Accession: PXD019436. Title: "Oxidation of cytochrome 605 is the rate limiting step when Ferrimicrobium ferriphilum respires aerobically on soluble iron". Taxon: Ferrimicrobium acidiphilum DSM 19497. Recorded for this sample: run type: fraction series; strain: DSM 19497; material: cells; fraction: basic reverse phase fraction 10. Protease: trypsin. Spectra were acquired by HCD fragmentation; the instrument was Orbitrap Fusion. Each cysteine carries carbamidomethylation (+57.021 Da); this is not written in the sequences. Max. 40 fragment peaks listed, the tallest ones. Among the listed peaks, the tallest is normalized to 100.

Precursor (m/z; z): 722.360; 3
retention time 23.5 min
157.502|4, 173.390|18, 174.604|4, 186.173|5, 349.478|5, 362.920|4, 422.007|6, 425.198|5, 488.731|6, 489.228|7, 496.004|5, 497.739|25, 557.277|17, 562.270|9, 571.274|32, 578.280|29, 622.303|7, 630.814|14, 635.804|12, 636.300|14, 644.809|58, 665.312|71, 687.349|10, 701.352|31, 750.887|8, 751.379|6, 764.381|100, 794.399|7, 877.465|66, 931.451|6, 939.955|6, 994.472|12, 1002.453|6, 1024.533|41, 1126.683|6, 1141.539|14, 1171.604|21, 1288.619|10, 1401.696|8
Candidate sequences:
1) TGKPHSNGSQFFIVSGTSGEK: 90%
Mods: none
Bonds covered: 7 of 20
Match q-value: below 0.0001
Protein: Peptidyl-prolyl cis-trans isomerase (cypB, A0A0D8FTG1)
Taxon: Ferrimicrobium acidiphilum
Observed mass: 2164.058 Da
Termini: one end was not made by the enzyme
Order not fixed by the main ion series: T1-K3, P4-Q10, G16-K21
Interpreted peaks: 578.28 -> y(6) | 665.31 -> y(7) | 764.38 -> y(8) | 877.47 -> y(9) | 1024.53 -> y(10) | 1171.60 -> y(11) | 939.96 -> y(18)(2+) | 994.47 -> b(10) | 497.74 -> b(10)(2+) | 1141.54 -> b(11) | 571.27 -> b(11)(2+) | 1288.62 -> b(12) | 644.81 -> b(12)(2+) | 1401.70 -> b(13) | 701.35 -> b(13)(2+) | 750.89 -> b(14)(2+) | 794.40 -> b(15)(2+) | 931.45 -> y(18)-NH3(2+) | 425.20 -> b(9)-NH3(2+) | 488.73 -> b(10)-H2O(2+) | 489.23 -> b(10)-NH3(2+) | 562.27 -> b(11)-H2O(2+) | 635.80 -> b(12)-H2O(2+) | 636.30 -> b(12)-NH3(2+)